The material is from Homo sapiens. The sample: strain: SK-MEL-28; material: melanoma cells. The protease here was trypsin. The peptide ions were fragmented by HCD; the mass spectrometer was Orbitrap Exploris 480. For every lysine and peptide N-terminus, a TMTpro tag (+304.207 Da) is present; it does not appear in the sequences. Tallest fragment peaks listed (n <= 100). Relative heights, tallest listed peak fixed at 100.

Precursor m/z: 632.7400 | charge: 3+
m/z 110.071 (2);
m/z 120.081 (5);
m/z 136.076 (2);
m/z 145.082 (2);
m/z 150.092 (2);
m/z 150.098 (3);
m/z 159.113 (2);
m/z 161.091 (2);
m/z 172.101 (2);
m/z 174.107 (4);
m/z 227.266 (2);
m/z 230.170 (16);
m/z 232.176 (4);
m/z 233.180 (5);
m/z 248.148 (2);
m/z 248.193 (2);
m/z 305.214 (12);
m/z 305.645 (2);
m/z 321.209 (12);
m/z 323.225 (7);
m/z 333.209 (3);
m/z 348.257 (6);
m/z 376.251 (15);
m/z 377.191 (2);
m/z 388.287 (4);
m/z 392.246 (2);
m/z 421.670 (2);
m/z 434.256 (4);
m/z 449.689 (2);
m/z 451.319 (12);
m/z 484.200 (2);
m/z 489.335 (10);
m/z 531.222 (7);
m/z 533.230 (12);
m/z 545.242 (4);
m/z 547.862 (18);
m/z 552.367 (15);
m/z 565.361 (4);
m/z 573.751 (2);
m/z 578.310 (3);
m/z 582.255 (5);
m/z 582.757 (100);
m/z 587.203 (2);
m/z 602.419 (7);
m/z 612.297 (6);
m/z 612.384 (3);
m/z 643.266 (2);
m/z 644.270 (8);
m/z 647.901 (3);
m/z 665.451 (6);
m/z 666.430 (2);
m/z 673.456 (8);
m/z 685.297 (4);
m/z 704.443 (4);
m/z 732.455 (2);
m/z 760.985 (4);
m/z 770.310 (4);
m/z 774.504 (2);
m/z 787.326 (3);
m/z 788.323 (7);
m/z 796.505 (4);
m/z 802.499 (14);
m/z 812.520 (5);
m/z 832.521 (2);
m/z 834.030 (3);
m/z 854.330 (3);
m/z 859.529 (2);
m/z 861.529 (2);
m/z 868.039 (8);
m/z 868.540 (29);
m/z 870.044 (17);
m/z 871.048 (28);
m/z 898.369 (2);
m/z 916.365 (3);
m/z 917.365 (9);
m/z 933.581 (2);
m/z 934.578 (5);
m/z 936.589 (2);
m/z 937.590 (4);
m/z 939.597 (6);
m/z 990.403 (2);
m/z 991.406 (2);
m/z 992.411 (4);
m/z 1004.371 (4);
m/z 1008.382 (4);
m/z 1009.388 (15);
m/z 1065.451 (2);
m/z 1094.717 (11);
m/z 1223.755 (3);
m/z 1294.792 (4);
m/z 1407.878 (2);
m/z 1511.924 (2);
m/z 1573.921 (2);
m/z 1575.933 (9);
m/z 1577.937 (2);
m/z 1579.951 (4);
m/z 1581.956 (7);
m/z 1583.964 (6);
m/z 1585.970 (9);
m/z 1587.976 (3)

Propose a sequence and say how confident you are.
AILAEPKNK (near certain)

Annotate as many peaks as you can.
y1 (451.319), y2 (565.361), y4 (1094.717), y4(2+) (547.862), y5 (1223.755), y5(2+) (612.384), y6 (1294.792), y6(2+) (647.901), y7 (1407.878), y7(2+) (704.443), y8(2+) (760.985), b1 (376.251), b2 (489.335), b3 (602.419), b4 (673.456), b5 (802.499), b7(2+) (666.430), a1 (348.257), a5 (774.504), tag ion (305.214)

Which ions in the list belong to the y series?
y1, y2, y4, y5, y6, y7 and y8.

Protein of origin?
RNA-binding protein 45 (RBM45, Q8IUH3), residues 187 to 195.

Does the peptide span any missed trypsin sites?
The peptide has 1, after K7.